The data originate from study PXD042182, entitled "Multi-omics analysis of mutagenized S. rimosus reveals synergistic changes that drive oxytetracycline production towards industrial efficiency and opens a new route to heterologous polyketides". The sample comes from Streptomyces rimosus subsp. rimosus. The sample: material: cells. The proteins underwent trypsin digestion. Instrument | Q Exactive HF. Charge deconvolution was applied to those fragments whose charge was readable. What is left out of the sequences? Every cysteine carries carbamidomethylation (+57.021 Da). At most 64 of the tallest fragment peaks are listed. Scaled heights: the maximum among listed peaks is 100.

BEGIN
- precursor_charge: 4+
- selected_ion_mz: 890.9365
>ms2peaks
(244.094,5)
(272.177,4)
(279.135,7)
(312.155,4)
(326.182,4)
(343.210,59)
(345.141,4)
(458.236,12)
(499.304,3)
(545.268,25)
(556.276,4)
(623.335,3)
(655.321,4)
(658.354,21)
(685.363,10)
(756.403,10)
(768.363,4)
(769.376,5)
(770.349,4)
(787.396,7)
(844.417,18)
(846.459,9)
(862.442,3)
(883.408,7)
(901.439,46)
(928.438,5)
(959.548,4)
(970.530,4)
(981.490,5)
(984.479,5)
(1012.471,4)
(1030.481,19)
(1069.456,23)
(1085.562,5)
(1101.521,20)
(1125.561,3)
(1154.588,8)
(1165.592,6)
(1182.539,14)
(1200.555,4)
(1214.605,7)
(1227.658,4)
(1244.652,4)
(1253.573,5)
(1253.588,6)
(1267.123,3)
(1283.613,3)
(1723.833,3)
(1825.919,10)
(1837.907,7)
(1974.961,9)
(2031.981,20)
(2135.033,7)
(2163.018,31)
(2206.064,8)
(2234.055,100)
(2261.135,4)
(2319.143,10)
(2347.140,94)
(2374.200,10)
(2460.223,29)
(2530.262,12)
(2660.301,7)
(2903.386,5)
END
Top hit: AQAERPDDADLAGTAELLHGMALLAEGGELSDPAR
Estimated confidence: 0.99
Elemental formula: C149H242N44O55S
Theoretical neutral mass: 3559.7213 Da
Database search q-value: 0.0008
Species: Streptomyces rimosus
Neutral mass: 3559.717 Da
Stretches of unproven order: A1-D7, D8-D10, G13-L18, P33-R35
What each peak is: internal EGG = 244.094 | y3-NH3 = 326.182 | y3 = 343.210 | y4 = 458.236 | y5 = 545.268 | y6 = 658.354 | b7 = 768.363 | y7 = 787.396 | y8 = 844.417 | y9 = 901.439 | y10-H2O = 1012.471 | y10 = 1030.481 | b10 = 1069.456 | y11 = 1101.521 | y23^2 = 1154.588 | b11 = 1182.539 | y12 = 1214.605 | b12 = 1253.573 | y17 = 1723.833 | b18 = 1837.907 | b19 = 1974.961 | b20 = 2031.981 | a21 = 2135.033 | b21 = 2163.018 | a22 = 2206.064 | b22 = 2234.055 | a23 = 2319.143 | b23 = 2347.140 | b24 = 2460.223 | b26 = 2660.301 | b29 = 2903.386